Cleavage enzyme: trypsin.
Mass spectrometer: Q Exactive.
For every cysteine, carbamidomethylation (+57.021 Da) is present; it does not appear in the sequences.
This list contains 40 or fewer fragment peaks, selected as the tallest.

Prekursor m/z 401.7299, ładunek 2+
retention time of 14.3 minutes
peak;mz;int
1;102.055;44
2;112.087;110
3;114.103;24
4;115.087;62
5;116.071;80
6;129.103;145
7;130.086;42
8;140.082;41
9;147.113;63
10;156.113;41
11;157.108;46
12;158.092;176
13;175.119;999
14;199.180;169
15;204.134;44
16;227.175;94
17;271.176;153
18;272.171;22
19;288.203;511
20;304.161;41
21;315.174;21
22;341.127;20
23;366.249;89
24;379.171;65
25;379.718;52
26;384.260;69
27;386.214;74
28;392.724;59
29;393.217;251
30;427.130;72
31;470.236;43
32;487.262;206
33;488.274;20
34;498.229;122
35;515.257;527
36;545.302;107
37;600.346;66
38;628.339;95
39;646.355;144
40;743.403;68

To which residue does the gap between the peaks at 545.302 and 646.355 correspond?
Here the gap is 101.053, a match for threonine (T) with its residue mass of 101.048.

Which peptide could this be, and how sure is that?
RTGAEIR (98%)

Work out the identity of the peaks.
- y1, 175.119
- b5, 515.257
- y2, 288.203
- prec-NH3 2+, 393.217
- a5, 487.262
- y1-NH3, 158.092
- y2-NH3, 271.176
- y6, 646.355
- b5-NH3, 498.229
- immonium R-NH3, 112.087
- y5, 545.302
- b6, 628.339
- b4, 386.214
- a6, 600.346
- prec-H2O 2+, 392.724
- y1-H2O, 157.108
- immonium E, 102.055
- b3, 315.174

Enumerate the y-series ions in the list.
y1, y2, y5 and y6.